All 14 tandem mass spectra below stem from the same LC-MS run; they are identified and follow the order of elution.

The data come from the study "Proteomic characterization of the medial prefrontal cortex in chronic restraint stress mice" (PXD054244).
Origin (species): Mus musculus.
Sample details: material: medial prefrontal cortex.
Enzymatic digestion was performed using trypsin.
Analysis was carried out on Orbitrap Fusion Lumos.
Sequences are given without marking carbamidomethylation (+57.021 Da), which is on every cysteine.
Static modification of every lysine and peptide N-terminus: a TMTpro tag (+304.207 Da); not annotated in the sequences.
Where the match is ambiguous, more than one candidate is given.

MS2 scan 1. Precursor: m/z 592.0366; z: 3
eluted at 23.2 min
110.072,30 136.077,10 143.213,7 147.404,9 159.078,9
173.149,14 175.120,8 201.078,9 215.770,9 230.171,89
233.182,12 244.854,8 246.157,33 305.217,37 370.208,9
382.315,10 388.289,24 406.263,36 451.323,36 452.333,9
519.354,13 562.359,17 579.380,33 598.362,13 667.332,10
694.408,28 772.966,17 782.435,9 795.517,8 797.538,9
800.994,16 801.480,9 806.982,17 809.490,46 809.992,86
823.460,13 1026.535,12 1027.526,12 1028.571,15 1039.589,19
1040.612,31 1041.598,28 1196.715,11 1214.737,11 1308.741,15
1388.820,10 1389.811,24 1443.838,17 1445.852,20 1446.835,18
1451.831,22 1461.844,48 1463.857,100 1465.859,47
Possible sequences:
1) TIKEDQK - 0.99
Modifications: only the fixed ones
Intensity explained: 19%
Measured neutral mass: 1773.088 Da
Ion assignments: 305.217: cleaved tag; 406.263: b1; 451.323: y1; 579.380: y2; 694.408: y3; 562.359: y2-NH3; 823.460: y4; 519.354: b2; 598.362: b5 2+

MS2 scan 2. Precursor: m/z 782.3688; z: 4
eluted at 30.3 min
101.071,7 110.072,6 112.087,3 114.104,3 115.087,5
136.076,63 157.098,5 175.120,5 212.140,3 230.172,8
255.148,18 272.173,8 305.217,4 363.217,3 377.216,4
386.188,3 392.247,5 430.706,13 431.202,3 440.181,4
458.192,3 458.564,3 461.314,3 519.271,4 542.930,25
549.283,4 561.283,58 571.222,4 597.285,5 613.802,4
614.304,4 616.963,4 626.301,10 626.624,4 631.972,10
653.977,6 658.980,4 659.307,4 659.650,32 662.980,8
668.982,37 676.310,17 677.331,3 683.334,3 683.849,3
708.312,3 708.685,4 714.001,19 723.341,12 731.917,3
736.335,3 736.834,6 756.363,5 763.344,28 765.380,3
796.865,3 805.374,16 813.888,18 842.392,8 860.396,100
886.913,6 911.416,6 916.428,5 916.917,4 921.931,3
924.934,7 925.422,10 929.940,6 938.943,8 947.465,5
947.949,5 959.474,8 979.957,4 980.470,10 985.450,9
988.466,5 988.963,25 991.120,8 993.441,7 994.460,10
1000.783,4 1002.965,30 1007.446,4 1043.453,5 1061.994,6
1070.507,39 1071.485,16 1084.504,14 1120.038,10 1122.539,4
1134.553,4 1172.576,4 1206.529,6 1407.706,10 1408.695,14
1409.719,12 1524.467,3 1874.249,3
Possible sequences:
1) RYEQSEEREDYSQYVPSDGTMPR - 0.99
Modifications: only the fixed ones
Intensity explained: 57%
Measured neutral mass: 3125.446 Da
Ion assignments: 860.396: y8; 136.076: imm. Y; 561.283: y5; 668.982: b13 3+; 1002.965: b13 2+; 763.344: y7; 542.930: b10 3+; 813.888: b10 2+; 255.148: y2-NH3; 676.310: y6; 805.374: b10-NH3 2+; 1084.504: b14 2+; 430.706: y8 2+; 723.341: b14 3+; 994.460: b13-NH3 2+; 626.301: b12 3+; 272.173: y2; 842.392: y8-H2O; 938.943: b12 2+; 959.474: y9; 101.071: imm. Q; 929.940: b12-H2O 2+; 886.913: b11-NH3 2+; 175.120: y1; 597.285: b11 3+; 756.363: b9 2+; 549.283: b6 2+; 377.216: b3 2+; 1122.539: y10; 614.304: b7 2+ iso1; 305.217: cleaved tag; 613.802: b7 2+; 112.087: imm. R-NH3; 458.192: internal PSDGT; 683.334: b8-NH3 2+; 386.188: y3-NH3; 461.314: b1

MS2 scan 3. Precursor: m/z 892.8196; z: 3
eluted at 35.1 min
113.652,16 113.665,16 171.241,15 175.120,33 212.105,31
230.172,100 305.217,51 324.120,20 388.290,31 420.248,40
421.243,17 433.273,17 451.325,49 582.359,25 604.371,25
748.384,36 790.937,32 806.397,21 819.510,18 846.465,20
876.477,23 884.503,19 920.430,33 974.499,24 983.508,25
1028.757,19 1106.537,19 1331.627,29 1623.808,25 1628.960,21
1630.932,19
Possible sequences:
1) GAAEDGDKLDIGNTEMK - 0.90
Modifications: only the fixed ones
Intensity explained: 34%
Measured neutral mass: 2675.437 Da
Ion assignments: 305.217: cleaved tag; 451.325: y1; 748.384: b5; 920.430: b7; 790.937: b10 2+; 983.508: y6; 582.359: y2; 974.499: b14-H2O 2+; 433.273: b2

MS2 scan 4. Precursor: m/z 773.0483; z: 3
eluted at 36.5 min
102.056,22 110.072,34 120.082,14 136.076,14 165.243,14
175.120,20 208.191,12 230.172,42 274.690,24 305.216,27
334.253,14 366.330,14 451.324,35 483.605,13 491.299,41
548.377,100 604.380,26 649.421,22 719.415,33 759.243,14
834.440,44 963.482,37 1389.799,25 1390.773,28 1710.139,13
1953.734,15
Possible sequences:
1) WIDDESCNESGATPK - 0.99
Modifications: only the fixed ones
Intensity explained: 59%
Measured neutral mass: 2316.123 Da
Ion assignments: 548.377: y2; 834.440: b4; 491.299: b1; 963.482: b5; 451.324: y1; 719.415: b3; 305.216: cleaved tag; 604.380: b2; 274.690: y2 2+; 102.056: imm. E; 649.421: y3

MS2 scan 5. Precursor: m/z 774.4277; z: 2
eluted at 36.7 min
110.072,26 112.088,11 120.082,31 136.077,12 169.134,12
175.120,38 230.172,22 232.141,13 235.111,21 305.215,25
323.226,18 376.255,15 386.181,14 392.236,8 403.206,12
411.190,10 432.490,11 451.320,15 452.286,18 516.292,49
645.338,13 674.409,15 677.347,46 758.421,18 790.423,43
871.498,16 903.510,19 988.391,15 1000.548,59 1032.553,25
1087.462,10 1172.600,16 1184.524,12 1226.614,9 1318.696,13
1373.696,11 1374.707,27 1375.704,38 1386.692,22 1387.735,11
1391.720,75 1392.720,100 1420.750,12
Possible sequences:
1) AGDEILEINNR - 0.99
Modifications: only the fixed ones
Intensity explained: 42%
Measured neutral mass: 1546.841 Da
Ion assignments: 1000.548: y8; 516.292: y4; 677.347: b4; 790.423: b5; 175.120: y1; 1032.553: b7; 305.215: cleaved tag; 903.510: b6; 758.421: y6; 1172.600: y10; 871.498: y7; 376.255: b1; 386.181: y3-NH3; 645.338: y5; 403.206: y3; 112.088: imm. R-NH3

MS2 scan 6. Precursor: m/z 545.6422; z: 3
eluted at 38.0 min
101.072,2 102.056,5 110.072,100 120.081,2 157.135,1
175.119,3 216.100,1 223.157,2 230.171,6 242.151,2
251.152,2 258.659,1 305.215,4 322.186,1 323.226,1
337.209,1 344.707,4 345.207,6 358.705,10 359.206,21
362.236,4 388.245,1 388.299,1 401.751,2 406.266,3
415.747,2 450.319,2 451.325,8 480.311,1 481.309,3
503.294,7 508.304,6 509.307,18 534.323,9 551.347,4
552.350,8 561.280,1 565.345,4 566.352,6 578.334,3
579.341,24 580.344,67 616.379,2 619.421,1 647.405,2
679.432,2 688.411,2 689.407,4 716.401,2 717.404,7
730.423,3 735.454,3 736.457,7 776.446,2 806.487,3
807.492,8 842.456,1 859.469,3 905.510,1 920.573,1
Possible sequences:
1) TQLEENISQLR - 0.90
Modifications: only the fixed ones
Intensity explained: 11%
Measured neutral mass: 1633.905 Da
Ion assignments: 534.323: b2; 503.294: y4; 102.056: imm. E; 305.215: cleaved tag; 175.119: y1; 406.266: b1; 859.469: y7; 730.423: y6; 647.405: b3; 101.072: imm. Q; 776.446: b4; 616.379: y5

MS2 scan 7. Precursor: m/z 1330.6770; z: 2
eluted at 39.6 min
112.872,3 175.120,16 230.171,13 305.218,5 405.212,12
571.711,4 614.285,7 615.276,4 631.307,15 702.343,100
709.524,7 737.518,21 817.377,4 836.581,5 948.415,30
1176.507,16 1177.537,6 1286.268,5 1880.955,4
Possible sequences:
1) KVQEEFDIDMDAPETER - 0.99
Modifications: only the fixed ones
Intensity explained: 86%
Measured neutral mass: 2659.339 Da
Ion assignments: 702.343: y6; 948.415: y8; 737.518: b1; 1176.507: y10; 175.120: y1; 631.307: y5; 405.212: y3; 614.285: y5-NH3; 709.524: a1; 836.581: b2; 305.218: cleaved tag; 817.377: y7

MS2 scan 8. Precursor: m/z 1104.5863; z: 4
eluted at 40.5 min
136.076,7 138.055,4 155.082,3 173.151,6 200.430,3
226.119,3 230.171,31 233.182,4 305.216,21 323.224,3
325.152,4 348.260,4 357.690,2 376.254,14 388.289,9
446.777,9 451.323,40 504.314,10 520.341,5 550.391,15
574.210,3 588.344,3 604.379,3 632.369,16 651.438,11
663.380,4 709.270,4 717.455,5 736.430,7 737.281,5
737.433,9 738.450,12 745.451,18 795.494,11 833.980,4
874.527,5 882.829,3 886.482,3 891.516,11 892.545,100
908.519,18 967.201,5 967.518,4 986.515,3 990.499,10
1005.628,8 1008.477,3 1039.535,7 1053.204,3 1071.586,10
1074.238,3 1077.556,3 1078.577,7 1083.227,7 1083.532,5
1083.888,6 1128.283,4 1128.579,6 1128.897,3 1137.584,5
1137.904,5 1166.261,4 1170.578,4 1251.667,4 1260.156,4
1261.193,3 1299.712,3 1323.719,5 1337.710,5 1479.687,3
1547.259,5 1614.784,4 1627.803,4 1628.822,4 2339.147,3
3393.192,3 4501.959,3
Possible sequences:
1) AQQLYYYKDEEDSKPQGCMYLPGSTVK - 0.99
Modifications: only the fixed ones
Intensity explained: 60%
Measured neutral mass: 4414.316 Da
Ion assignments: 892.545: y6; 451.323: y1; 305.216: cleaved tag; 908.519: b5; 745.451: b4; 632.369: b3; 550.391: y2; 376.254: b1; 795.494: y5; 651.438: y3; 1071.586: b6; 504.314: b2; 446.777: y6 2+; 1005.628: y7; 1039.535: b18 3+; 1083.227: b19 3+; 136.076: imm. Y; 1337.710: b14 2+; 737.281: internal PQGCMY; 874.527: y6-H2O; 1137.584: b20 3+; 520.341: internal SK; 833.980: b8 2+; 348.260: a1; 1627.803: y12-NH3; 604.379: a3; 155.082: internal PG; 226.119: internal PQ; 574.210: internal PQGCM

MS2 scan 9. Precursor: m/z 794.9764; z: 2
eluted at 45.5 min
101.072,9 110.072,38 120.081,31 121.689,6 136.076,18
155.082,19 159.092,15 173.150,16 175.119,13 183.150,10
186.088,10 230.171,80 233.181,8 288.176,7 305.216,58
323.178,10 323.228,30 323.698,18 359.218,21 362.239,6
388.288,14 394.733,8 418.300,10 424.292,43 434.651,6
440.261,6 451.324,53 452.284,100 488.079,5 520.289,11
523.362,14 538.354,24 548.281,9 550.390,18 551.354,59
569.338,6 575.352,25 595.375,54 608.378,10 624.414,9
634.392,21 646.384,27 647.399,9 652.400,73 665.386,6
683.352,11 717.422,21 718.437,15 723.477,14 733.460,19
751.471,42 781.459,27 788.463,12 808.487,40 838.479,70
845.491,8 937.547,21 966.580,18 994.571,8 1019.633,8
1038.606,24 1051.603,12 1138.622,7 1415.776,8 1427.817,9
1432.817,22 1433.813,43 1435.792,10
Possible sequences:
1) FVTVGWGSK - 0.99
Modifications: only the fixed ones
Intensity explained: 57%
Measured neutral mass: 1587.938 Da
Ion assignments: 452.284: b1; 652.400: b3; 838.479: y5; 551.354: b2; 305.216: cleaved tag; 595.375: y3; 451.324: y1; 424.292: a1; 751.471: b4; 808.487: b5; 120.081: imm. F; 781.459: y4; 538.354: y2; 1038.606: y7; 937.547: y6; 634.392: b3-H2O; 733.460: b4-H2O; 966.580: a6; 159.092: imm. W; 723.477: a4; 523.362: a2; 1051.603: b7; 624.414: a3; 994.571: b6; 1138.622: b8; 569.338: y8 2+
Probable second peptide in the scan: GAAAAAAGQAGTVPPGAPGAPPLPGMAIVK [z=4] - 550.390: y2; 575.352: b4; 646.384: b5; 717.422: b6; 788.463: b7; 1019.633: y7

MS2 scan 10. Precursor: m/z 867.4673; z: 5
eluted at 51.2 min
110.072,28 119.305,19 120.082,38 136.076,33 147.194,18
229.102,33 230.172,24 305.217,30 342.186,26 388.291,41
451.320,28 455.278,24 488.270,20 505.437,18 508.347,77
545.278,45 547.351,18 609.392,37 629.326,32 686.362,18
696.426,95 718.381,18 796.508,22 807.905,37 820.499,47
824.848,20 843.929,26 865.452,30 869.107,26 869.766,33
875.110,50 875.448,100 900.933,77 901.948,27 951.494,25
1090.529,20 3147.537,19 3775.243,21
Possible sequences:
1) FHEFHSPALEDADFENKPMILLVGQYSTGK - 0.90
Modifications: only the fixed ones
Intensity explained: 64%
Measured neutral mass: 4332.300 Da
Ion assignments: 875.448: b17 3+ iso1; 696.426: y4; 508.347: y2; 900.933: b13 2+; 875.110: b17 3+; 545.278: b6 2+; 120.082: imm. F; 609.392: y3; 807.905: b11 2+; 229.102: internal PM; 136.076: imm. Y; 629.326: b8 2+; 865.452: b4; 305.217: cleaved tag; 451.320: y1; 110.072: imm. H; 342.186: internal PMI; 547.351: internal NK; 718.381: b3

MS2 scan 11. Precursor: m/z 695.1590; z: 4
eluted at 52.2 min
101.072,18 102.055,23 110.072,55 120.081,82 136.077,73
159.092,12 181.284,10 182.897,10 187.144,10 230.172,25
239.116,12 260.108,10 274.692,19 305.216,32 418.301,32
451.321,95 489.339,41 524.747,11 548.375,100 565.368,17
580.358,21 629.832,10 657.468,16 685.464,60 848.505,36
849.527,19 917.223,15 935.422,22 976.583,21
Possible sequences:
1) IAPVYQQEEIAEGAVTILPK - 0.90
Modifications: only the fixed ones
Intensity explained: 58%
Measured neutral mass: 2776.607 Da
Ion assignments: 548.375: y2; 451.321: y1; 136.077: imm. Y; 685.464: b4; 489.339: b2; 305.216: cleaved tag; 418.301: b1; 102.055: imm. E; 976.583: b6; 274.692: y2 2+; 101.072: imm. Q; 657.468: a4

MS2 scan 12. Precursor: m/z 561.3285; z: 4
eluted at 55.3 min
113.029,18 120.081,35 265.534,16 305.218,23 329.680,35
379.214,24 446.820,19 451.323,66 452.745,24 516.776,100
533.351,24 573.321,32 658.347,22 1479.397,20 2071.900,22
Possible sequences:
1) SEHVFQILFGIESK - 0.90
Modifications: only the fixed ones
Intensity explained: 75%
Measured neutral mass: 2241.285 Da
Ion assignments: 516.776: b6 2+; 451.323: y1; 329.680: b3 2+; 120.081: imm. F; 573.321: b7 2+; 379.214: b4 2+; 452.745: b5 2+; 305.218: cleaved tag; 658.347: b3

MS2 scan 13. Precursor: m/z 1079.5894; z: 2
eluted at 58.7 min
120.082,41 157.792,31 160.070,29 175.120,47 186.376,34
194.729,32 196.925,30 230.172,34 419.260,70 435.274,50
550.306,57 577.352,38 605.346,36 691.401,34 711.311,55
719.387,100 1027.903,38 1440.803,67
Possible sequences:
1) NWNPPLLGSLPDDFLR - 0.90
Modifications: only the fixed ones
Intensity explained: 57%
Measured neutral mass: 2157.164 Da
Ion assignments: 719.387: b3; 419.260: b1; 550.306: y4; 435.274: y3; 175.120: y1; 120.082: imm. F; 577.352: a2; 605.346: b2; 691.401: a3

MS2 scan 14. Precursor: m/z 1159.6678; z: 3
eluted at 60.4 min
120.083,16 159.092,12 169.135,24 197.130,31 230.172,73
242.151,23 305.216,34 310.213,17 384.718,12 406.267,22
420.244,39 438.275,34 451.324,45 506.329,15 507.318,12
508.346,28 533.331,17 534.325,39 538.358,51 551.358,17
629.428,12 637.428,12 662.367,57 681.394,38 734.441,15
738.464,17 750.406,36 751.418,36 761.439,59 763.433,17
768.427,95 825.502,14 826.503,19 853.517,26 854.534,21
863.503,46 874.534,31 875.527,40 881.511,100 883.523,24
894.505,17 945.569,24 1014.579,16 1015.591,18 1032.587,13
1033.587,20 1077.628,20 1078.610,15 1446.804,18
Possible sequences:
1) TGAFSIPVIQIVYETLKDQQEGK - 0.90
Modifications: only the fixed ones
Intensity explained: 42%
Measured neutral mass: 3475.982 Da
Ion assignments: 881.511: b6; 768.427: b5; 863.503: b6-H2O; 451.324: y1; 534.325: b3; 681.394: b4; 438.275: internal PVIQ; 305.216: cleaved tag; 508.346: y2; 853.517: a6; 406.267: b1; 1077.628: b8; 310.213: internal IPV; 551.358: internal PVIQI; 120.083: imm. F; 1014.579: y12-H2O 2+; 506.329: a3